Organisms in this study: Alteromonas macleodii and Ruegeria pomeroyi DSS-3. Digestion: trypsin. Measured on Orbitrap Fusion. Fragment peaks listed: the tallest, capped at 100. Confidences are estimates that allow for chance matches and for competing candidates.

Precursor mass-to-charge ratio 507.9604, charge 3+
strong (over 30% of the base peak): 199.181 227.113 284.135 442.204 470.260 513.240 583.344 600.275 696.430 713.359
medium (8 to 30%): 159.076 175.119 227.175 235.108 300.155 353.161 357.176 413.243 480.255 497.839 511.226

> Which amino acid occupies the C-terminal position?
A, that is, alanine.

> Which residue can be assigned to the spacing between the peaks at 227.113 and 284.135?
The gap is 57.022, which matches glycine (G), residue mass 57.021.

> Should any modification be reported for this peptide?
None.

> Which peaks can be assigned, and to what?
- y2 +HA, 227.113
- y3 +G, 284.135
- y5 +SA, 442.204
- y6 +A, 513.240
- y7 +S, 600.275
- y8 +L, 713.359
- y10++ +LL, 470.260
- b2 +LL, 227.175
- b6, 583.344
- b7 +L, 696.430
- a2, 199.181
- internal-SA, 159.076
- internal-IDA, 300.155
- internal-GIDA, 357.176

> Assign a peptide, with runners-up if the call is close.
* LLGIDALLLSASAGHA | 99%